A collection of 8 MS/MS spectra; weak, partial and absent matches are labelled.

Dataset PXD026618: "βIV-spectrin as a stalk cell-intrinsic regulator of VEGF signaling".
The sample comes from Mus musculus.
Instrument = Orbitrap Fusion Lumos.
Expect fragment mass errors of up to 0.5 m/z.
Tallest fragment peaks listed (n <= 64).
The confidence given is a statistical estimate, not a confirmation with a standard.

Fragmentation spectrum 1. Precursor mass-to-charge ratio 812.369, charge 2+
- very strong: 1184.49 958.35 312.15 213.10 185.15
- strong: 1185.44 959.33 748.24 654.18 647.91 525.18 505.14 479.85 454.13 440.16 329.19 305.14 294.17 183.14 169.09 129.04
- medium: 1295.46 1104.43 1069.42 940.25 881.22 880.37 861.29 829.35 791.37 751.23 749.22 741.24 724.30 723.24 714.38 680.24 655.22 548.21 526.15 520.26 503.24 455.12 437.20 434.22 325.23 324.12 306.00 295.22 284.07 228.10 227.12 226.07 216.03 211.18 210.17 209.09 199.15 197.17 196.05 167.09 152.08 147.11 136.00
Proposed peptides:
1) DPVQPEPIY(+79.97)AESAK [0.99]
Peaks accounted for:
958.35 → y8
1184.49 → y10
312.15 → b3
213.10 → b2
185.15 → a2
294.17 → b3-H2O
748.24 → y6
1185.44 → y10 M+1
959.33 → y8 M+1
440.16 → b4
479.85 → y8++
505.14 → y5
129.04 → y1-H2O
305.14 → y3
1069.42 → y9-H2O
749.22 → y6 M+1
147.11 → y1
434.22 → y4
520.26 → b5-NH3
861.29 → y7
284.07 → a3

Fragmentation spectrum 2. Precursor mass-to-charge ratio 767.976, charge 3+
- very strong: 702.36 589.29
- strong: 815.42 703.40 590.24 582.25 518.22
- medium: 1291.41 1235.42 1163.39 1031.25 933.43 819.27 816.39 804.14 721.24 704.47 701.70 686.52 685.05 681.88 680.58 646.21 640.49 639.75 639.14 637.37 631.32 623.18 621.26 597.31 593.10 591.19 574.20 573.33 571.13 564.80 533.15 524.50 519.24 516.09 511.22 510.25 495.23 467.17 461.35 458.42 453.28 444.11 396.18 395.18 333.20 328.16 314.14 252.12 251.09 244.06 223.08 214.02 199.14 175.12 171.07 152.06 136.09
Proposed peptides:
1) SRT(+79.97)S(+79.97)VQT(+79.97)EDDQLIAGQSAR [0.50]
2) S(+79.97)RTS(+79.97)VQT(+79.97)EDDQLIAGQSAR [0.30]
3) S(+79.97)RT(+79.97)SVQT(+79.97)EDDQLIAGQSAR [0.15]
Too few site-determining ions to place the modification firmly.
Peaks accounted for (top candidate):
589.29 → y6
702.36 → y7
518.22 → y5
703.40 → y7 M+1
590.24 → y6 M+1
815.42 → y8
623.18 → b9++
721.24 → b6-H3PO4
519.24 → y5 M+1
333.20 → y3
631.32 → b10-H3PO4++
175.12 → y1
816.39 → y8 M+1
680.58 → b10++
819.27 → b6
1031.25 → b8-H3PO4
244.06 → b2
444.11 → y4-NH3
461.35 → y4
516.09 → b8-H3PO4++

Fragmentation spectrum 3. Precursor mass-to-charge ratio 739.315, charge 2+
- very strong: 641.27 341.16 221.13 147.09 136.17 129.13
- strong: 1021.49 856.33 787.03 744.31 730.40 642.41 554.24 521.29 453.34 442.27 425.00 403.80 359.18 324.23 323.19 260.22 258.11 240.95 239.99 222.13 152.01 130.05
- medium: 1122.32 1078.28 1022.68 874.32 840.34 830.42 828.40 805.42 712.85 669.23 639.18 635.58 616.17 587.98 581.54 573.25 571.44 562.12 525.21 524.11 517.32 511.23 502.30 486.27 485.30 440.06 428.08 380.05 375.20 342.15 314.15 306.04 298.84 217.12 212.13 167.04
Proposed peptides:
1) EQTFSGGTS(+79.97)QDIK [0.50]
2) EQTFSGGT(+79.97)SQDIK [0.30]
3) EQTFS(+79.97)GGTSQDIK [0.15]
Too few site-determining ions to place the modification firmly.
Peaks accounted for (top candidate):
129.13 → y1-H2O
147.09 → y1
341.16 → b3-H2O
260.22 → y2
239.99 → b2-H2O
258.11 → b2
1021.49 → y10-H3PO4
359.18 → b3
486.27 → y4-NH3
874.32 → y9-H3PO4
485.30 → y4-H2O
828.40 → y7
375.20 → y3
1022.68 → y10-H3PO4 M+1

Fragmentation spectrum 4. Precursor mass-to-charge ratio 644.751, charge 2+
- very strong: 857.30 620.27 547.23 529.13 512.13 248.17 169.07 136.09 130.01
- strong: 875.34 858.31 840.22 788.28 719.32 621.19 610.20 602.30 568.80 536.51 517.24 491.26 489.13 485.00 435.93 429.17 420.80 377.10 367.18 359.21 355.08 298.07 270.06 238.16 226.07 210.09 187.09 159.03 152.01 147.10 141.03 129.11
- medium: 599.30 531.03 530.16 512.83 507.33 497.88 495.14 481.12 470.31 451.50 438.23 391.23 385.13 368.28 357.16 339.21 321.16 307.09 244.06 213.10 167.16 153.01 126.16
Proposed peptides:
1) EGESS(+79.97)VENETK [0.75]
2) EGES(+79.97)SVENETK [0.25]
Too few site-determining ions to place the modification firmly.
Peaks accounted for (top candidate):
620.27 → y5
169.07 → b2-H2O
248.17 → y2
491.26 → y4
298.07 → b3-H2O
187.09 → b2
788.28 → y7-H3PO4
129.11 → y1-H2O
719.32 → y6
875.34 → y8-H3PO4
147.10 → y1
159.03 → a2
377.10 → y3
621.19 → y5 M+1
602.30 → y5-H2O
438.23 → y8-H3PO4++
385.13 → b4-H2O

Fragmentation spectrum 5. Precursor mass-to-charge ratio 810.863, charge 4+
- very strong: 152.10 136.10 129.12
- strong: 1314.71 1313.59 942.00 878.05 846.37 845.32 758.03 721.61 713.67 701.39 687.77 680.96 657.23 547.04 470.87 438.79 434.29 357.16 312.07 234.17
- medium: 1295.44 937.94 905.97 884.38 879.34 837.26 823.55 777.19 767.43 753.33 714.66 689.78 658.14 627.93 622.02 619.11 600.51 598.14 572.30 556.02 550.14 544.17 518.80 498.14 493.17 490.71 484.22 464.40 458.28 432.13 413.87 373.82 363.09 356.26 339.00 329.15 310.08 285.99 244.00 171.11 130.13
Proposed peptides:
1) ESS(+79.97)ATSSQRSS(+79.97)PYGTLKPEEISGPGLAESK [0.15]
2) ESSATSSQRSS(+79.97)PYGT(+79.97)LKPEEISGPGLAESK [0.15]
3) ESSATSSQRS(+79.97)S(+79.97)PYGTLKPEEISGPGLAESK [0.10]
4) ES(+79.97)SATSSQRSS(+79.97)PYGTLKPEEISGPGLAESK [0.10]
5) anything else [0.50]
Too few site-determining ions to place the modification firmly.
Peaks accounted for (top candidate):
129.12 → y1-H2O
136.10 → Y immonium
1313.59 → y13
1314.71 → y13 M+1
845.32 → y9
657.23 → y13++
357.16 → b4-H3PO4
234.17 → y2
547.04 → y5
721.61 → y14++
701.39 → y7
434.29 → y4
285.99 → b3-H3PO4
363.09 → y3
556.02 → b5

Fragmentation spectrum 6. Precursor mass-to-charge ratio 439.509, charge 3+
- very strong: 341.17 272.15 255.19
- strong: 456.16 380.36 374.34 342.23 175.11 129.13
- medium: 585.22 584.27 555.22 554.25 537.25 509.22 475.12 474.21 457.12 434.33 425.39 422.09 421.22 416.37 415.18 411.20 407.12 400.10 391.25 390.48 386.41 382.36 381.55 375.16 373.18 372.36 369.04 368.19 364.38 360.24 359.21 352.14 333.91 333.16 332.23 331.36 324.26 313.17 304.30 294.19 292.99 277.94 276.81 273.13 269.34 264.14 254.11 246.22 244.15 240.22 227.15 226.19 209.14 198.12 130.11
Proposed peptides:
1) SRS(+79.97)SHKDS(+79.97)PR [0.45]
2) SRSS(+79.97)HKDS(+79.97)PR [0.40]
3) S(+79.97)RSSHKDS(+79.97)PR [0.05]
4) SRS(+79.97)S(+79.97)HKDSPR [0.05]
Too few site-determining ions to place the modification firmly.
Peaks accounted for (top candidate):
272.15 → y2
341.17 → y3-H3PO4
255.19 → b6+++ or y2-NH3
456.16 → y4-H3PO4
175.11 → y1
400.10 → b4-H3PO4
474.21 → b8-H3PO4++
407.12 → p-H3PO4+++
554.25 → y4
269.34 → b5-H3PO4++
457.12 → y4-H3PO4 M+1
313.17 → b3-H3PO4
244.15 → b2
411.20 → b3

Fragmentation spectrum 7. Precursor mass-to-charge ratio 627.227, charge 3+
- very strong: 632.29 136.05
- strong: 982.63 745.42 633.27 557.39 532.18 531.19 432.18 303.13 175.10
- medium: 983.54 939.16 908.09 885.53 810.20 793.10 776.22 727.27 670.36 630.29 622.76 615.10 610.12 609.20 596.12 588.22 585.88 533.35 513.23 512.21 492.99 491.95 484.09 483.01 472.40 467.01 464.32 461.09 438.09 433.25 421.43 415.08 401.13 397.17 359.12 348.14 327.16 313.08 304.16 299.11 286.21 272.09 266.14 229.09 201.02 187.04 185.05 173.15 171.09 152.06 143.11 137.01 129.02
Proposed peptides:
1) YYS(+79.97)DS(+79.97)DDELTVEQR [0.95]
Peaks accounted for:
632.29 → y5
136.05 → Y immonium
432.18 → y3
303.13 → y2
531.19 → y4
745.42 → y6
633.27 → y5 M+1
175.10 → y1
152.06 → y2++
299.11 → a2
433.25 → y3 M+1
327.16 → b2
266.14 → y4++
793.10 → b6-H3PO4
609.20 → b4

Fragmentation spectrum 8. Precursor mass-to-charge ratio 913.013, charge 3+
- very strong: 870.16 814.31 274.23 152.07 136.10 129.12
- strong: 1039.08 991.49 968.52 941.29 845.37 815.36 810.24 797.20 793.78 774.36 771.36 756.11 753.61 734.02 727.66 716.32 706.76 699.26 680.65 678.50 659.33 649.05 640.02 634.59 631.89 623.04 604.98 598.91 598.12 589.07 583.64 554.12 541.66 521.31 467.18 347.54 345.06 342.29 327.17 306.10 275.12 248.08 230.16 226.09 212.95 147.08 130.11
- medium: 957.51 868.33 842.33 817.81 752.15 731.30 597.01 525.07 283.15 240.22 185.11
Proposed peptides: unassigned